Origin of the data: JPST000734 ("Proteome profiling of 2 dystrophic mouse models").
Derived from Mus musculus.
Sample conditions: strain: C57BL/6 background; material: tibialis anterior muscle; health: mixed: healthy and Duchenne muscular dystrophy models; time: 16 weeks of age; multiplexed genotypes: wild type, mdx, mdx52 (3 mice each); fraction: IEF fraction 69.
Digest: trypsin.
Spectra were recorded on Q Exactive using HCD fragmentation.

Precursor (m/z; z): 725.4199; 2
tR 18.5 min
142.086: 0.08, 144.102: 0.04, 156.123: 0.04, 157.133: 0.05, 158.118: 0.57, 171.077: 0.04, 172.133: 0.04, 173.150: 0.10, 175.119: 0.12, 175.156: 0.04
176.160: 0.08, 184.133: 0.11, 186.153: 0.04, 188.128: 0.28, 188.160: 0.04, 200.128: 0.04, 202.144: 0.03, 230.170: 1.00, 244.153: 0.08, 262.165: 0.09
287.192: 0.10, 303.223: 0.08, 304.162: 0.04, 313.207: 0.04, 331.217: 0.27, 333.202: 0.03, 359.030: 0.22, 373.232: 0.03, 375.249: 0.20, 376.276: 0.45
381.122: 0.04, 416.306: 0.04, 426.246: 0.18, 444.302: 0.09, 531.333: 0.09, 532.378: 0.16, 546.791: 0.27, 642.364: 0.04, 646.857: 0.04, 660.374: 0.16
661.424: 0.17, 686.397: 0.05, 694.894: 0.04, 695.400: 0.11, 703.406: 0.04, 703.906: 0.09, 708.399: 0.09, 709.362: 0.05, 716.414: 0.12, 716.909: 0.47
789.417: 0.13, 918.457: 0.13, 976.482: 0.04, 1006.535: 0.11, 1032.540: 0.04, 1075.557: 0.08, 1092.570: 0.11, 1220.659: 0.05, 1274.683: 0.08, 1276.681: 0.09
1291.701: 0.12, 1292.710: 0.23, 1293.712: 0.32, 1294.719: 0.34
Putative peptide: [TMT6plex]-TISEEERK[TMT6plex]
Confidence in the match: tentative
Other possibilities: [TMT6plex]-TLSEEERK[TMT6plex] [tentative]
Leucine and isoleucine cannot be told apart here.
Neutral mass: 1448.825 Da
Ions assigned, taking the likeliest candidate: intact tag = 230.170, a(1) = 303.223, b(1) = 331.217, y(1) = 376.276, a(2) = 416.306, b(2) = 444.302, b(3) = 531.333, y(2) = 532.378, b(4)-H2O = 642.364, b(4) = 660.374, y(3) = 661.424, precursor-H2O++ = 716.414, precursor-NH3++ = 716.909, b(5) = 789.417, b(6) = 918.457, y(6) = 1006.535